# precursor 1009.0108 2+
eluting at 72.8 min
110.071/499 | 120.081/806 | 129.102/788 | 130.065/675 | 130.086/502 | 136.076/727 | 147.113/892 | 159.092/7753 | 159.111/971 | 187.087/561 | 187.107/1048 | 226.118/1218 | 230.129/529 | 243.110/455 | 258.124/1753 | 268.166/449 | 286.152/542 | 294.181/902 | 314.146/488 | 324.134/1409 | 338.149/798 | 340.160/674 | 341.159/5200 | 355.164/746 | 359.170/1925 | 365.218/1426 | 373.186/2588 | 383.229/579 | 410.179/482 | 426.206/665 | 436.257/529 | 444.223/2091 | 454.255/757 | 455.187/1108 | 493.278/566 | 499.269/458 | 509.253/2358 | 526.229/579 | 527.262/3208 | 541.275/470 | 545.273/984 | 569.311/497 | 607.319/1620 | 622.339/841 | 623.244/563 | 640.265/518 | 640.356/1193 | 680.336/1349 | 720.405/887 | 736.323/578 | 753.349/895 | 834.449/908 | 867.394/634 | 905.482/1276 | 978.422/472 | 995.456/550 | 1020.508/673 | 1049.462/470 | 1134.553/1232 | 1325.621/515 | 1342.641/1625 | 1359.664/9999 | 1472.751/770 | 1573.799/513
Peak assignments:
147.113	y1
294.181	y2
365.218	y3
493.278	y4
607.319	y5
720.405	y6
834.449	y7
905.482	y8
1020.508	y9
1134.553	y10
1359.664	y12
680.336	y12++
1472.751	y13
1573.799	y14
187.107	b2
373.186	b3
444.223	b4
545.273	b5
129.102	y1-H2O
130.086	y1-NH3
1342.641	y12-NH3
527.262	b5-H2O
159.111	a2
226.118	int PQ
230.129	int WA-CO
243.110	int QN
258.124	int WA
314.146	int NQA
340.160	int PQN
341.159	int WAT-H2O
359.170	int WAT
383.229	int ATLP
455.187	int PQND
526.229	int PQNDA
640.265	int PQNDAN
120.081	F immonium
159.092	W immonium
First choice: SVWATLPQNDANLNQAFK - 0.99
Chemical formula: C90H137N25O28 | Calculated mass: 2016.0065 Da | Precursor mass error: +0.3 ppm | Bond coverage: 15 of 17 | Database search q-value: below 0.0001 | Protein: YTH domain-containing protein 1 (Ythdc1, Q9VZQ1) | Organism: Drosophila melanogaster

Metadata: Derived from Drosophila melanogaster. Proteins were cut into peptides with trypsin. Recorded with HCD fragmentation (instrument: Q Exactive).